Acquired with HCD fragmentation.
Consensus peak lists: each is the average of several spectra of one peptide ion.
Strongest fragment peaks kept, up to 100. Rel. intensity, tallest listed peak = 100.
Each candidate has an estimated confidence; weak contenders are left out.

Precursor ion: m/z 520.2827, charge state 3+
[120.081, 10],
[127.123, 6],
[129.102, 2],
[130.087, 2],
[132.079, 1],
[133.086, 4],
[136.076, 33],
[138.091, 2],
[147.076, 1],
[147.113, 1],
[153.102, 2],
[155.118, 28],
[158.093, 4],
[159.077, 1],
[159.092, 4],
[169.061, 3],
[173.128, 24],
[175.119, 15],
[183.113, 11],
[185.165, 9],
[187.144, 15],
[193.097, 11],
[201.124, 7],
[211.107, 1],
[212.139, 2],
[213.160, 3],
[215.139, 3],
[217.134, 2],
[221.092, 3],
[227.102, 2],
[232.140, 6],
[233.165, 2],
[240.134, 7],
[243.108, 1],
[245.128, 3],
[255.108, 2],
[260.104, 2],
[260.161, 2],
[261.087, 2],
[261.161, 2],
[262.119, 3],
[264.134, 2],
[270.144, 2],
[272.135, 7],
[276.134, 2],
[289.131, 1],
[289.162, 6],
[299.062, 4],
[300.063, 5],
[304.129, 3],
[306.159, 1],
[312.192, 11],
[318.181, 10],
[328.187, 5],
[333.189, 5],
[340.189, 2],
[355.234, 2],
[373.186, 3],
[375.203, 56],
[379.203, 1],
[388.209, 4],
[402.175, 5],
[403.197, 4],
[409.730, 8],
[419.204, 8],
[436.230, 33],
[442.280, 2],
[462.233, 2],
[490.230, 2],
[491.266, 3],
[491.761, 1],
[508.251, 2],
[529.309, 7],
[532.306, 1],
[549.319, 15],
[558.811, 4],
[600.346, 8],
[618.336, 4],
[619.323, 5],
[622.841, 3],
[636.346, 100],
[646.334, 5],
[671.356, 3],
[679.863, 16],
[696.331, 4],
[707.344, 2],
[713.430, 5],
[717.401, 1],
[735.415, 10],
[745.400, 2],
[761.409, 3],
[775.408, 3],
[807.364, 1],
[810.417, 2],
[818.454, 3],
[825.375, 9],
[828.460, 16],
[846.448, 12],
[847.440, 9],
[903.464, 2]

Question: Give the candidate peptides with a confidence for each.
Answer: SLNQLRPELFEGR (almost certain, 99%)

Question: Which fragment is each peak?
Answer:
mz,ion
173.13,a2
679.86,y11++
175.12,y1
183.11,b2-H2O
120.08,Imm-F
201.12,b2
232.14,y2
158.09,y1-NH3
558.81,y9++
622.84,y10++
491.27,y12+++
508.25,y4